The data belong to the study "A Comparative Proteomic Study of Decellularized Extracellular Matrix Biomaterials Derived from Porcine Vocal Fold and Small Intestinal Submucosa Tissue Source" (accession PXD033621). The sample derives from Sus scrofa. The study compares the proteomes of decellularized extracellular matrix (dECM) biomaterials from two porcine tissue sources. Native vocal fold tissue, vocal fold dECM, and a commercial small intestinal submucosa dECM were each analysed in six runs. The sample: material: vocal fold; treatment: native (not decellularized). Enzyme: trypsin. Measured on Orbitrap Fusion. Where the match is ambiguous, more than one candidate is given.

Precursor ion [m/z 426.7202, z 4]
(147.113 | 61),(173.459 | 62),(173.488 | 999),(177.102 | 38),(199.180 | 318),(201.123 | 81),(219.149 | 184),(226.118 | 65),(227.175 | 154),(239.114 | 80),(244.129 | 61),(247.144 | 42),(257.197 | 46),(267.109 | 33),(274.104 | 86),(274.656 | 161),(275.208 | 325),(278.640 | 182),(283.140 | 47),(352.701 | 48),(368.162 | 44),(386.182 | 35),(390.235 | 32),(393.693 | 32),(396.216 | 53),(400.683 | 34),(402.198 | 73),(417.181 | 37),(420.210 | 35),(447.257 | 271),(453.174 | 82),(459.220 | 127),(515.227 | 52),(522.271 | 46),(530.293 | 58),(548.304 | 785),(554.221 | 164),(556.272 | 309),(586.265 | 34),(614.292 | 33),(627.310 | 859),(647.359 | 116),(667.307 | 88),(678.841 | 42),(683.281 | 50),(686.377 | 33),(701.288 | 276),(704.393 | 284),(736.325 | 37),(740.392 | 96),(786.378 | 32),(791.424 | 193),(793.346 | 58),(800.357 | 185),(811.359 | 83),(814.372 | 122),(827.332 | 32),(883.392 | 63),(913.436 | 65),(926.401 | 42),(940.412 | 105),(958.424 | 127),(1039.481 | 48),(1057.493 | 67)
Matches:
1) VFTHEADLSGVTGDKK (prob. 0.99)
Calculated mass: 1702.8526 Da
Mass error: -0.5 ppm
Intensity explained: 41%
Backbone bonds with an ion: 12 of 15
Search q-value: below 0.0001
From protein: Serpin domain-containing protein (LOC106504545, F1SCC9)
Protein positions: 255-270
Peak labels: 147.11 y1 | 275.21 y2 | 390.24 y3 | 447.26 y4 | 548.30 y5 | 274.66 y5^2 | 704.39 y7 | 352.70 y7^2 | 791.42 y8 | 396.22 y8^2 | 678.84 y13^2 | 247.14 b2 | 614.29 b5 | 800.36 b7 | 400.68 b7^2 | 913.44 b8 | 1057.49 b10 | 257.20 y2-H2O | 530.29 y5-H2O | 686.38 y7-H2O | 1039.48 b10-H2O | 219.15 a2 | 226.12 internal SGV-H2O | 244.13 internal SGV | 274.10 internal TGD | 386.18 internal FTH | 402.20 internal TGDK | 453.17 internal HEAD | 515.23 internal FTHE